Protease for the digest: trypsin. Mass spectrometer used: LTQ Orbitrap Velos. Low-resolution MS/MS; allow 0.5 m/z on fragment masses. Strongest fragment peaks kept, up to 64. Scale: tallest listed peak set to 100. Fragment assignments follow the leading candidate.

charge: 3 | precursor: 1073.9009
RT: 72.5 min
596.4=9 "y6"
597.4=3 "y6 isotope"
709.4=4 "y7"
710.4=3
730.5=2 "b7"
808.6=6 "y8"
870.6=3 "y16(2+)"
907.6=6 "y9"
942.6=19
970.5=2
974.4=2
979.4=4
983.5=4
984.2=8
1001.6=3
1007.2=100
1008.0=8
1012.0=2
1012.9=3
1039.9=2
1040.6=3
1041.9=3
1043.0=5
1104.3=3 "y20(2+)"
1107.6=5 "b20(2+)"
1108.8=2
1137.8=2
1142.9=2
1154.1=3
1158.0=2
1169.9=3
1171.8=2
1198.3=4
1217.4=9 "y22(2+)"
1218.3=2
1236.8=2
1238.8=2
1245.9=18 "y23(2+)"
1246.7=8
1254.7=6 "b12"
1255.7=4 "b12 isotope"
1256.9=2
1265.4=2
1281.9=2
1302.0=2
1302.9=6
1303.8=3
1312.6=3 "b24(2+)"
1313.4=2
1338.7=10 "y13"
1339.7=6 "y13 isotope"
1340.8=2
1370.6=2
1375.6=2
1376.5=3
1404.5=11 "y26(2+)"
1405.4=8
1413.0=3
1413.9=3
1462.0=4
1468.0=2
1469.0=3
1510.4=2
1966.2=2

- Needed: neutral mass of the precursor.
  Neutral mass = 3 × (m/z − 1.00728) = 3218.681 Da.

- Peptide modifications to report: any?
  Yes, specifically carbamidomethylation on C15 and carbamidomethylation on C19.

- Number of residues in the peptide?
  Number of residues: 30.

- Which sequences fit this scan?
  ANVKGFLGPEQLPEC(+57.02)LKGC(+57.02)DVVVIPAGVPR, almost certain, 99%

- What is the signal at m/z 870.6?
  mz=870.6; ion=y16(2+); description=the last 16 residues (CLKGCDVVVIPAGVPR), charge 2+